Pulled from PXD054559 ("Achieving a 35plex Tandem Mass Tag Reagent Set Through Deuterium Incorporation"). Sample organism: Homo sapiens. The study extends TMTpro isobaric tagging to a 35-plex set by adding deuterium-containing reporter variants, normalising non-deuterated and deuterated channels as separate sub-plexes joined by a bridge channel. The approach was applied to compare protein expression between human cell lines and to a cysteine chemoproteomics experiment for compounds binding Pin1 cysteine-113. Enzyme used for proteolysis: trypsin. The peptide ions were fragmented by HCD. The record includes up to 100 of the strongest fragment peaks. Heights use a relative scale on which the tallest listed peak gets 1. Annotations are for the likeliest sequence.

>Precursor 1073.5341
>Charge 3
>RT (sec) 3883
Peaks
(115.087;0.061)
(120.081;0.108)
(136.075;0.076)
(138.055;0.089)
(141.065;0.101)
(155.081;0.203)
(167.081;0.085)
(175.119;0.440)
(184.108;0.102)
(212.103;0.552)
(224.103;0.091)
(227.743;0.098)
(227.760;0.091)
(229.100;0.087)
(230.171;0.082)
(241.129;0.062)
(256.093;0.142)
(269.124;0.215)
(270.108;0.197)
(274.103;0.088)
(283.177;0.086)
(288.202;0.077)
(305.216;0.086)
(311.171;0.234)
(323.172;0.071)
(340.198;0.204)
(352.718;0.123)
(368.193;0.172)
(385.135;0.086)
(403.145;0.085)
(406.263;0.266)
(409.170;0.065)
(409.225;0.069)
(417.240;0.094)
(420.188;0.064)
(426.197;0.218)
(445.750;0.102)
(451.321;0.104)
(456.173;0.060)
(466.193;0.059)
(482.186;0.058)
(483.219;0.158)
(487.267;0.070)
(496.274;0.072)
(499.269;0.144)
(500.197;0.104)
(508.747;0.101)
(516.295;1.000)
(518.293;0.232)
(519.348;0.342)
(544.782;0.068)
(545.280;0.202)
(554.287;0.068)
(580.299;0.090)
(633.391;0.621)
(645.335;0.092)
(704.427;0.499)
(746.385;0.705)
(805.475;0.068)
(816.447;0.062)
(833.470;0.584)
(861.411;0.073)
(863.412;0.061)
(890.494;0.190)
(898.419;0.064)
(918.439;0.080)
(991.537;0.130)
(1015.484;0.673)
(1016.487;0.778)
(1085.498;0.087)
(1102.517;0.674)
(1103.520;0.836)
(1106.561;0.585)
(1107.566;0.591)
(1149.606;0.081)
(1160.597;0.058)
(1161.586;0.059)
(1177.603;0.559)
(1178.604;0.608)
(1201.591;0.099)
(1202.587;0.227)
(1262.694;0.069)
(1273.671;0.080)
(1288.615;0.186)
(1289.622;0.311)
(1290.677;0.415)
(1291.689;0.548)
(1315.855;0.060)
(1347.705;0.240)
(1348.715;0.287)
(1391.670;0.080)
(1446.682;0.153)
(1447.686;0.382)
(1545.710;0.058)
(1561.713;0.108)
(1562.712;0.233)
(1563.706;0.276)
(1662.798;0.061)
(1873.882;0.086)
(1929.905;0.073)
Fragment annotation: 155.081 GP internal, 175.119 y1, 184.108 PN-CO internal, 212.103 PN internal, 229.100 PM internal, 256.093 GTD-H2O internal, 269.124 GPN internal, 270.108 PGD internal, 274.103 GTD internal, 288.202 y2, 305.216 whole tag, 311.171 PNV internal, 323.172 y5++, 368.193 GPNV internal, 403.145 EGTD internal, 406.263 b1, 426.197 PNVD internal, 483.219 PNVDG internal, 499.269 y4-NH3, 500.197 PGDTE internal, 516.295 y4, 519.348 b2, 633.391 b3, 645.335 y5, 704.427 b4, 746.385 y6, 805.475 a5, 816.447 b5-NH3, 833.470 b5, 861.411 y7, 890.494 b6, 918.439 y8, 991.537 b7, 1015.484 y9, 1016.487 y9 iso1, 1085.498 y10-NH3, 1102.517 y10, 1103.520 y10 iso1, 1106.561 b8, 1107.566 b8 iso1, 1149.606 a9, 1177.603 b9, 1178.604 b9 iso1, 1201.591 y11, 1262.694 a10, 1273.671 b10-NH3, 1288.615 y12, 1290.677 b10, 1291.689 b10 iso1, 1347.705 b11, 1348.715 b11 iso1, 1446.682 y14, 1561.713 y15
Call: (+304.21)-TLNAEGTDALGPNVDGTSVSPGDTEPMIR, probability 99%
PTMs: a TMTpro tag on the N-terminus
Calculated mass: 3217.5733 Da
Mass error: +2.2 ppm
Bonds covered: 24 of 28
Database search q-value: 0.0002
Measured neutral mass: 3217.580 Da
Order taken from the database: P12-V14, G16-T17, P26-M27